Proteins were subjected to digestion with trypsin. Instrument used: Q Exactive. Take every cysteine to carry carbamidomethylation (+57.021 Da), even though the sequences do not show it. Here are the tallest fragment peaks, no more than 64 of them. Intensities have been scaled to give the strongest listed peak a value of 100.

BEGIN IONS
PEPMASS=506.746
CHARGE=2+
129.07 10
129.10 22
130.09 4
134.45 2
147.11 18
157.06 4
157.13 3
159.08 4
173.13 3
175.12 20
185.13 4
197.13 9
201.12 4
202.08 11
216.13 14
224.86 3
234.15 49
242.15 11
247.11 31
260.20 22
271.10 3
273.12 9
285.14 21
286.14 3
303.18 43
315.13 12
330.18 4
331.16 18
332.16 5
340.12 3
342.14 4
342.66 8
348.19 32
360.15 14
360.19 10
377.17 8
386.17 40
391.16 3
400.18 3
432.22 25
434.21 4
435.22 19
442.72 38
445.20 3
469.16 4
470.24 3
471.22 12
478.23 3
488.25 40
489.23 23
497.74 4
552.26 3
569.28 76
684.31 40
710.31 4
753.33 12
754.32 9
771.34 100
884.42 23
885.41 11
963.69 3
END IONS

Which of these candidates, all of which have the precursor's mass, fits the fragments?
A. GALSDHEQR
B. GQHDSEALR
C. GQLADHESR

Candidate A. Matched b and y fragment ions: 15 for A, 2 for B and 2 for C.

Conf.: 99%
Interpreted peaks: y6 at 771.34, y4 at 569.28, y2 at 303.18, y6²⁺ at 386.17, y5 at 684.31, y7²⁺ at 442.72, y3 at 432.22, y7 at 884.42, y4²⁺ at 285.14, y1 at 175.12, y6-H2O at 753.33, b3 at 242.15, b2 at 129.07, y6-NH3 at 754.32, y5²⁺ at 342.66, y6-H2O²⁺ at 377.17, y7-NH3²⁺ at 434.21, b7 at 710.31, internal LS at 201.12, precursor-H2O²⁺ at 497.74, internal AL at 185.13, y8²⁺ at 478.23, internal LS-CO at 173.13, y4-NH3 at 552.26, internal AL-CO at 157.13